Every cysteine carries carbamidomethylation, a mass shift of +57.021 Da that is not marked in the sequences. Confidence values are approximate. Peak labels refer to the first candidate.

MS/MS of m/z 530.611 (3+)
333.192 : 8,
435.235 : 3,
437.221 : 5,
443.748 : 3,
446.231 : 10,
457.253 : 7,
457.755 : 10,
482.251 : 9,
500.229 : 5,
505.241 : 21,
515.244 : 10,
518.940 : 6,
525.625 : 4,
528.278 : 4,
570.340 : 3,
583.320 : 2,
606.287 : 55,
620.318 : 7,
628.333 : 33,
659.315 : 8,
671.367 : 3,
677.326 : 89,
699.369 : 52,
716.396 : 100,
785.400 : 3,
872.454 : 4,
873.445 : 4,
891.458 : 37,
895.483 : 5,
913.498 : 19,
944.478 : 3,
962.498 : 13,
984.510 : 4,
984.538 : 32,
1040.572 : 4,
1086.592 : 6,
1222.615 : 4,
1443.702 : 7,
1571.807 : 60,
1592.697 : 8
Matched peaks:
333.19 → y2
437.22 → y7-H2O(2+)
446.23 → y7(2+)
457.25 → b8(2+)
505.24 → y4
515.24 → b5
606.29 → y5
620.32 → b12-H2O(2+)
628.33 → b6
659.32 → y6-H2O
677.33 → y6
699.37 → b7
873.45 → y7-H2O
891.46 → y7
895.48 → b8-H2O
913.50 → b8
944.48 → y8-H2O
962.50 → y8
984.54 → b9
1443.70 → b13
First choice: KVGDDIAK(hib)ATGDWK (strong, 90%)
Mods: hydroxyisobutyrylation on K8 | Chemical formula: C70H112N18O24 | Calculated mass: 1588.8097 Da | Explained intensity: 63% | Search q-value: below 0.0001 | Protein: Large ribosomal subunit protein uL11 (Rpl12, P35979) | Protein's organism: Mus musculus | Measured neutral mass: 1588.811 Da

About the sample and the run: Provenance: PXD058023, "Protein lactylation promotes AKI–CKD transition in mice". In terms of species, the sample is from Mus musculus. Digestion was done with trypsin. The measurements were made on timsTOF Pro. Processing: isotope clusters collapsed and converted to charge 1; other peaks left as measured.